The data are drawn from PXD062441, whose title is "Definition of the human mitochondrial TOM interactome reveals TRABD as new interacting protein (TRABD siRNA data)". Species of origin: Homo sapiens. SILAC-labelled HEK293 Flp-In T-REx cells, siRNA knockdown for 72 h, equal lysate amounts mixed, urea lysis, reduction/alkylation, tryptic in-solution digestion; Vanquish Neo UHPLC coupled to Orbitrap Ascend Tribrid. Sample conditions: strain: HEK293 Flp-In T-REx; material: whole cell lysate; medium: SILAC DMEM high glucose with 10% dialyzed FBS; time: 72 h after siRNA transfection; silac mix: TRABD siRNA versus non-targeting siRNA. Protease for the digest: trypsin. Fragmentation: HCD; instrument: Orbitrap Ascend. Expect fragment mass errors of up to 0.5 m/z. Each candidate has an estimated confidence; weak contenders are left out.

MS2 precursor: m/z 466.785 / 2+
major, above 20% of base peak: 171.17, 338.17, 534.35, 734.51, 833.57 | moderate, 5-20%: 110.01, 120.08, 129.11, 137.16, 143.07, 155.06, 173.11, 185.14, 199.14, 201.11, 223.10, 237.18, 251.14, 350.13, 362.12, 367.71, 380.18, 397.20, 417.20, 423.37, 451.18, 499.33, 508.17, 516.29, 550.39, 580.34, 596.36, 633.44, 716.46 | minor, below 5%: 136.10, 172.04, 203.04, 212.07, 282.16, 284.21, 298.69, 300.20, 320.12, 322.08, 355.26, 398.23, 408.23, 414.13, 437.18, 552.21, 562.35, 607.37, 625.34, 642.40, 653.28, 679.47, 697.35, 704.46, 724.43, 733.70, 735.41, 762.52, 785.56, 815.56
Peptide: VVTVHLEK[+8.0142]
Estimated probability: 99%
Mods: a heavy SILAC label on K8
Molecular formula: C36[13C]6H73N9[15N]2O12
Bond coverage: 7 of 7
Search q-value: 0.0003
Species: Homo sapiens
Observed mass: 931.555 Da
Residues the ladder does not order: none
Labelled peaks:
110.01  imm(H)
137.16  y1-H2O
155.06  y1
171.17  a2
199.14  b2
282.16  b3-H2O
284.21  y2
300.20  b3
380.18  y3-NH3
397.20  y3
398.23  y3 isotope
516.29  y4-H2O
534.35  y4
633.44  y5
716.46  y6-H2O
734.51  y6
735.41  y6 isotope
815.56  y7-H2O
833.57  y7